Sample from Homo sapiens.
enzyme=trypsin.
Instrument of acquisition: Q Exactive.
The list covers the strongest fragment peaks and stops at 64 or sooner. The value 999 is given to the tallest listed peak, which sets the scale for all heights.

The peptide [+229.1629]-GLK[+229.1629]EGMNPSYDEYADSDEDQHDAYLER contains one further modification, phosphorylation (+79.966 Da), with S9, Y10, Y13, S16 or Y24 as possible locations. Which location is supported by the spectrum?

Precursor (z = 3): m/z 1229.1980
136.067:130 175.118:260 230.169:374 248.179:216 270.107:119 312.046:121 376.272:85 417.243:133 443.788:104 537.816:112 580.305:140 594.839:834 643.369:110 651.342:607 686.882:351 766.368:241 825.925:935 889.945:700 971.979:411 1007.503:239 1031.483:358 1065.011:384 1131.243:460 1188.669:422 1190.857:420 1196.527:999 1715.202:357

The modified residue is S16: [+229.1629]-GLK[+229.1629]EGMNPSYDEYADS[+79.9663]DEDQHDAYLER. For b13 2+ at 971.979, b14 2+ at 1007.503 and b15 2+ at 1065.011, S16 gives a match and placement on Y13 gives none. Putting the modification on S16 matches b11 2+ at 825.925, b13 2+ at 971.979 and b15 2+ at 1065.011; putting it on Y10 does not. Localization to S16 is in line with b11 2+ at 825.925, b13 2+ at 971.979 and b15 2+ at 1065.011; localization to S9 is not.

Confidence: confident
Peak labels:
| m/z | ion |
|---|---|
| 175.118 | y1 |
| 230.169 | tag ion |
| 417.243 | y3 |
| 443.788 | b4 2+ |
| 537.816 | b6 2+ |
| 580.305 | y4 |
| 594.839 | b7 2+ |
| 643.369 | b8 2+ |
| 651.342 | y5 |
| 686.882 | b9 2+ |
| 766.368 | y6 |
| 825.925 | b11 2+ |
| 971.979 | b13 2+ |
| 1007.503 | b14 2+ |
| 1031.483 | y8 |
| 1065.011 | b15 2+ |
| 1188.669 | b7 |